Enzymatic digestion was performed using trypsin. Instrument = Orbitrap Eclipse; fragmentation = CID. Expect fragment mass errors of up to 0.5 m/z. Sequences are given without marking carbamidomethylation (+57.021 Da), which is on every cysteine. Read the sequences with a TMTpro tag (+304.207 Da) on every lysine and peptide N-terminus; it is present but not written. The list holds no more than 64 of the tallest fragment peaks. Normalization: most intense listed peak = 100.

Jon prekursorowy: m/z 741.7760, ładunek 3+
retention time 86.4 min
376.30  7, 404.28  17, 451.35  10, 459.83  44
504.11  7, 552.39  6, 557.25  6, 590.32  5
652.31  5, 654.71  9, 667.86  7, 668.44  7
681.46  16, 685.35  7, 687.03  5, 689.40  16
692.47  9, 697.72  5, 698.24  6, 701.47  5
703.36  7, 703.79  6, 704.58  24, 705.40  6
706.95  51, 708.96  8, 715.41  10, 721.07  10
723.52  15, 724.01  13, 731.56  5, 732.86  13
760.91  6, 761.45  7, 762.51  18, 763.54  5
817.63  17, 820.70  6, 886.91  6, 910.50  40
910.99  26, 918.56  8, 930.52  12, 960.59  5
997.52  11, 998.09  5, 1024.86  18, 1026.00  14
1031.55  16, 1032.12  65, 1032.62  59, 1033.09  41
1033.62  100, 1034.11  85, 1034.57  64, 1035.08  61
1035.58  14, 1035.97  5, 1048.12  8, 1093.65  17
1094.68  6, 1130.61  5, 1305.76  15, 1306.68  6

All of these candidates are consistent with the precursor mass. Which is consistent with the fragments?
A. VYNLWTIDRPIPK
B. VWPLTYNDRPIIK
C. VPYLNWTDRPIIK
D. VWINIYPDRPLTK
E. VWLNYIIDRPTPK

D; VWINIYPDRPLTK. Matches (b and y ions) = 6 for A, 8 for B, 6 for C, 19 for D and 11 for E.

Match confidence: very high
Marked peaks: a1 376.30 | b1 404.28 | y1 451.35 | y5++ 459.83 | y2 552.39 | b2 590.32 | b3-H2O 685.35 | b3 703.36 | b9++ 731.56 | y10++ 760.91 | y4 762.51 | y4 isotope 763.54 | y11++ or b4 817.63 | y12++ 910.50 | y5 918.56 | b5 930.52 | y6 1033.62 | b6 1093.65 | b6 isotope 1094.68 | y7 1130.61 | b8 1305.76 | b8 isotope 1306.68